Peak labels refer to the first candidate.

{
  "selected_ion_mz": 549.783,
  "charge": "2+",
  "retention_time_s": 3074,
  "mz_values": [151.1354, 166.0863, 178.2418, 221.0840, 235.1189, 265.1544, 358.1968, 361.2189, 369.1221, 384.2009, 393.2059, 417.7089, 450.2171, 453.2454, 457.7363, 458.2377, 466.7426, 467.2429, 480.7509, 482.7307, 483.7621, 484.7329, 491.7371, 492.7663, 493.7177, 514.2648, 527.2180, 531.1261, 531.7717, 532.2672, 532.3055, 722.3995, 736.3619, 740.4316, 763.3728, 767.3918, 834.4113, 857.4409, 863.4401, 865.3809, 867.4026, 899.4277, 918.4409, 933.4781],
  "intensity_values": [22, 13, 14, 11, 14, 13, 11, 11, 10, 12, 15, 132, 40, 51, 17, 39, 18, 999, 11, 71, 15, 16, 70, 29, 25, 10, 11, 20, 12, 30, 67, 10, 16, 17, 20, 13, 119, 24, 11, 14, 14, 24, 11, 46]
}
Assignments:
166.0863,y1
265.1544,y2
235.1189,b2
763.3728,b7
834.4113,b8
417.7089,b8^2
933.4781,b9
467.2429,b9^2
458.2377,b9-H2O^2
Candidate sequences:
1) HPEASIQAVF [fairly confident]
Modified residues: none; Share of listed intensity explained: 64%; Bonds covered: 4 of 9; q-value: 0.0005; Protein match: Nucleoporin NDC1 (NDC1, Q9BTX1); Organism: Homo sapiens; Order not fixed by the main ion series: H1-P2, E3-Q7

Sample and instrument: The biological material was derived from Homo sapiens. Conditions of this sample: material: CD34-enriched hematopoietic progenitor cells from mobilized blood; clinical group: benign (no hematological malignancy); extract: HLA class I peptides (W6/32 immunoaffinity); method: nano-LC-MS/MS, Orbitrap Fusion Lumos, CID, positive. Protease digestion: not performed. Fragmentation method: CID.